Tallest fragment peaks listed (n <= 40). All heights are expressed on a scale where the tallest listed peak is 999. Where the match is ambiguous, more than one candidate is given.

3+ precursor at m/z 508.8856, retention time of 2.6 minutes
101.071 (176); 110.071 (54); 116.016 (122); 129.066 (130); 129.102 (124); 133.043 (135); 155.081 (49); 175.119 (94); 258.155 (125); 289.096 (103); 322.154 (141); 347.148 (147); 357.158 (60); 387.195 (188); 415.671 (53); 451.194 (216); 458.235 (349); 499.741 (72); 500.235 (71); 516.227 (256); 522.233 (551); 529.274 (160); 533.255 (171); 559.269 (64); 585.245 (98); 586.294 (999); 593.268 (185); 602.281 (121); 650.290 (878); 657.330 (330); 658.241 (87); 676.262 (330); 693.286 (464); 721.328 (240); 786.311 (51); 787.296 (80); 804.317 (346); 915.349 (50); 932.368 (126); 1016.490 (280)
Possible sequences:
1. KEEEC[Carbamidomethyl]QAGAAEM[Oxidation]R (0.99)
Modifications: carbamidomethylation on C5 and oxidation on M12; Monoisotopic mass: 1523.6344 Da; Precursor mass error: +0.3 ppm; Explained intensity: 76%; Bond coverage: 9 of 12; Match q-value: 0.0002
Interpreted peaks: 101.071 (Imm-Q), 129.066 (int AG), 133.043 (Imm-C(cam)), 175.119 (y1), 258.155 (y2-CH4SO), 289.096 (int C[Carbamidomethyl]Q), 322.154 (y2), 387.195 (y3-CH4SO), 451.194 (y3), 458.235 (y4-CH4SO), 516.227 (b4), 522.233 (y4), 529.274 (y5-CH4SO), 586.294 (y6-CH4SO), 593.268 (y5), 650.290 (y6), 657.330 (y7-CH4SO), 658.241 (b5-H2O), 676.262 (b5), 721.328 (y7), 786.311 (b6-H2O), 787.296 (b6-NH3), 804.317 (b6), 915.349 (b8-NH3), 932.368 (b8)

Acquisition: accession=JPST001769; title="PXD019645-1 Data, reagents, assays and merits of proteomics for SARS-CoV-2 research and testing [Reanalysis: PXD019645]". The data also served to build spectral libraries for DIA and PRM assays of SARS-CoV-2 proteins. The proteins had been digested by trypsin. These spectra were measured on Orbitrap Fusion Lumos.